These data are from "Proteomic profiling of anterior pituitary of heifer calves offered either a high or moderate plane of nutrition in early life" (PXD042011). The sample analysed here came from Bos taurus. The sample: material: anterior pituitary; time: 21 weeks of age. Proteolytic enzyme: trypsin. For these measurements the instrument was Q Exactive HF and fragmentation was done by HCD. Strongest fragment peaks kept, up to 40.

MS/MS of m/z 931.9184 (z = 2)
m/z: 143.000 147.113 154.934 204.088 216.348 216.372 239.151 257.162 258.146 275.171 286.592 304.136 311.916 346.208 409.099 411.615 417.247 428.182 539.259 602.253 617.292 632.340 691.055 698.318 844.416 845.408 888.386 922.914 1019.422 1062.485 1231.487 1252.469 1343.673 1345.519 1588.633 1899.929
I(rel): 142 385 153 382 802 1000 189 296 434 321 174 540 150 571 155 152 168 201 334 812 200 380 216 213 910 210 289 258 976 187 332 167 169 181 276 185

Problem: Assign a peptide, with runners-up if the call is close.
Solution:
#1 ERNSDQASMPDNTAAQK, 99%

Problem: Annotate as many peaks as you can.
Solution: 147.113 is y1, 257.162 is y2-H2O, 258.146 is y2-NH3, 275.171 is y2, 346.208 is y3, 417.247 is y4, 602.253 is b5, 632.340 is y6, 844.416 is y8, 888.386 is b8, 922.914 is prec-H2O++, 1019.422 is b9, 1062.485 is y10, 1231.487 is b11, 1345.519 is b12

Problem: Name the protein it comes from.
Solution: Myosin-9 (MYH9, F1MQ37), residues 357 to 373.

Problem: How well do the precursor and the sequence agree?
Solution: The calculated value is m/z 931.9185, and the resulting error is -0.1 ppm.